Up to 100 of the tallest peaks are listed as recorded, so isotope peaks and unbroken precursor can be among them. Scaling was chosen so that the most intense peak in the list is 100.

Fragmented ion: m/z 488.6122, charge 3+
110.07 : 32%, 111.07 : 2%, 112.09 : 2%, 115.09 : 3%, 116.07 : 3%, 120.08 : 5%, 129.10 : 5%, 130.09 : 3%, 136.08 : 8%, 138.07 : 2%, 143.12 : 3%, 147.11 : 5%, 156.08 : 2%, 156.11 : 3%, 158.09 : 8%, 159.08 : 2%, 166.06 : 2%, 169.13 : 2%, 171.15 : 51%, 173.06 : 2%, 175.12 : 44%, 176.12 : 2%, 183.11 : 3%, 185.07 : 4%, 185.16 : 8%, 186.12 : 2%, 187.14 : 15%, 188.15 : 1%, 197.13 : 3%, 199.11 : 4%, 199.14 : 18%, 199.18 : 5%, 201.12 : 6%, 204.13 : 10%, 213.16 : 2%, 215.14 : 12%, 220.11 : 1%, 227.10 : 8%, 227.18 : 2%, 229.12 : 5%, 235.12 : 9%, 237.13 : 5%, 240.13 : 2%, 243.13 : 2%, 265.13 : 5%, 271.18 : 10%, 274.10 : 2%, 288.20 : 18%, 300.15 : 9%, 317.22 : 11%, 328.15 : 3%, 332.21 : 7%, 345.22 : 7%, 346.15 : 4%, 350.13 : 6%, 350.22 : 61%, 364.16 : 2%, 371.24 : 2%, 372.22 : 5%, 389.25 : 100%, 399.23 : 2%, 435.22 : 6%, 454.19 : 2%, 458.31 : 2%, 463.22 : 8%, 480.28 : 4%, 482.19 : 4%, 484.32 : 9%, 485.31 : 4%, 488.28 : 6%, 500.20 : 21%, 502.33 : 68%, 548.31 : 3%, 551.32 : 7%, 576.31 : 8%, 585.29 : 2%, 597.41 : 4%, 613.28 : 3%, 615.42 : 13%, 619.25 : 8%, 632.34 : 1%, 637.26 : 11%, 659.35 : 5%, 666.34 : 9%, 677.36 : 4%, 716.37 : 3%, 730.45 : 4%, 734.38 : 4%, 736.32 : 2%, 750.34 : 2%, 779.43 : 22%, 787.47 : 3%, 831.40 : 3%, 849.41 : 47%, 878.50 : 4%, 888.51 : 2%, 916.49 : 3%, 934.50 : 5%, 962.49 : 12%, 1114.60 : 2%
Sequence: IVHPETGDLLTLR (prob. 99%)
Theoretical neutral mass: 1462.8144 Da; Precursor mass error: +0.3 ppm; Intensity explained: 68%; Bond coverage: 10 of 12; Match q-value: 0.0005; Observed mass: 1462.815 Da; Order taken from the database: I1-V2, P4-E5
Assigned peaks: 175.12 (y1+), 288.20 (y2+), 389.25 (y3+), 502.33 (y4+), 615.42 (y5+), 730.45 (y6+), 787.47 (y7+), 888.51 (y8+), 1114.60 (y10+), 213.16 (b2+), 350.22 (b3+), 576.31 (b5+), 677.36 (b6+), 734.38 (b7+), 849.41 (b8+), 962.49 (b9+), 158.09 (y1-NH3+), 271.18 (y2-NH3+), 371.24 (y3-H2O+), 372.22 (y3-NH3+), 186.12 (y3-H2O++), 484.32 (y4-H2O+), 597.41 (y5-H2O+), 332.21 (b3-H2O+), 659.35 (b6-H2O+), 716.37 (b7-H2O+), 831.40 (b8-H2O+), 185.16 (a2+), 934.50 (a9+), 159.08 (int. TG), 173.06 (int. GD), 187.14 (int. LT-CO), 197.13 (int. LT-H2O), 199.11 (int. PE-CO), 199.18 (int. LL-CO), 201.12 (int. DL-CO), 215.14 (int. LT), 227.10 (int. PE), 227.18 (int. LL), 229.12 (int. DL), 235.12 (int. HP), 237.13 (int. VH), 274.10 (int. TGD), 328.15 (int. PET), 346.15 (int. HPE-H2O), 364.16 (int. HPE), 500.20 (int. PETGD), 613.28 (int. PETGDL), 110.07 (immonium H), 112.09 (immonium R-NH3), 111.07 (immonium H M+1), 176.12 (y1+ M+1), 188.15 (int. LT-CO M+1)

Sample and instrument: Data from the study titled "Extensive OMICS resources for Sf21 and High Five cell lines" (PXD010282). Species listed for the study: Spodoptera frugiperda and Trichoplusia ni. Conditions of this sample: strain: Sf21; material: cells; extract: tryptic peptides, high pH reversed-phase prefractionated; method: MaxQuant Andromeda peak list, HCD FTMS. Digested with trypsin. Where isotope peaks gave a fragment's charge, it was converted to its singly charged m/z.